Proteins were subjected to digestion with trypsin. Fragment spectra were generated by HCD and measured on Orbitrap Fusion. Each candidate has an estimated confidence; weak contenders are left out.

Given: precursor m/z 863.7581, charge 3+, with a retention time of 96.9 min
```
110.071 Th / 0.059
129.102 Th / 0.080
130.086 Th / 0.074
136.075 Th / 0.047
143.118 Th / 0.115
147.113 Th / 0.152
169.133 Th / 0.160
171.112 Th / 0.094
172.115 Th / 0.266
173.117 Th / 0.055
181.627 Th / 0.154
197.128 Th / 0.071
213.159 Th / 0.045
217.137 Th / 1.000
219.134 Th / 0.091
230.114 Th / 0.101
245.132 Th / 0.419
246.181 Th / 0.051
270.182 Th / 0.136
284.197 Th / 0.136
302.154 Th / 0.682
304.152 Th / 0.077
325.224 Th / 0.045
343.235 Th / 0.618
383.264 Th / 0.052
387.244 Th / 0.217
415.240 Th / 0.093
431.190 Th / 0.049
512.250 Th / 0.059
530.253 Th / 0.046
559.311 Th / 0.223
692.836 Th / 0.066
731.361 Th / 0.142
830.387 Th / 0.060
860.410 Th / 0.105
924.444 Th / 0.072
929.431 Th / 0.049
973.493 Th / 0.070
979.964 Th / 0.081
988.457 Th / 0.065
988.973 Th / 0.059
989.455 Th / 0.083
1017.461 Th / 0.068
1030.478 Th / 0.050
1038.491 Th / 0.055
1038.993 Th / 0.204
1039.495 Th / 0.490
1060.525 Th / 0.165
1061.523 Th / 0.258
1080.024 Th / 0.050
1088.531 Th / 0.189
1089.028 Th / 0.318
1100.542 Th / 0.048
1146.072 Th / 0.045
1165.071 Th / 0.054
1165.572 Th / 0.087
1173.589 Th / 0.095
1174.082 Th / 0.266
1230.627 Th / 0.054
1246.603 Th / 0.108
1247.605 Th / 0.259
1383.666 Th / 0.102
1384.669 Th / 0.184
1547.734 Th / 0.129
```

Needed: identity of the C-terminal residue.
K, lysine.

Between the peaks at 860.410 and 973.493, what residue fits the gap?
Difference 113.083, in line with leucine or isoleucine (L/I) (residue mass 113.084).

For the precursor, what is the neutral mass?
2588.252 Da = 3 × (m/z − 1.00728).

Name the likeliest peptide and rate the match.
{"MLGLVTQNSVYHWSIEGDSEPVK": "near certain, 99%"}

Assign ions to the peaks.
110.071 = Imm-H, 129.102 = y1-H2O, 130.086 = y1-NH3, 136.075 = Imm-Y, 143.118 = int. LG-CO, 147.113 = y1, 169.133 = int. PV-CO, 171.112 = int. LG, 197.128 = int. PV, 213.159 = int. LV, 217.137 = a2, 230.114 = int. TQ, 245.132 = b2, 246.181 = y2, 270.182 = int. GLV, 284.197 = int. LGL, 302.154 = b3, 325.224 = y3-H2O, 343.235 = y3, 387.244 = a4, 415.240 = b4, 431.190 = int. TQNS, 559.311 = y5, 731.361 = y7, 860.410 = y8, 973.493 = y9, 1038.491 = y18 2+, 1060.525 = y10, 1246.603 = y11, 1383.666 = y12

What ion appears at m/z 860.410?
What appears at m/z 860.410 is y8, namely the last 8 residues (EGDSEPVK), charge 1+.

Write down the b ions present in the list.
b2, b3 and b4.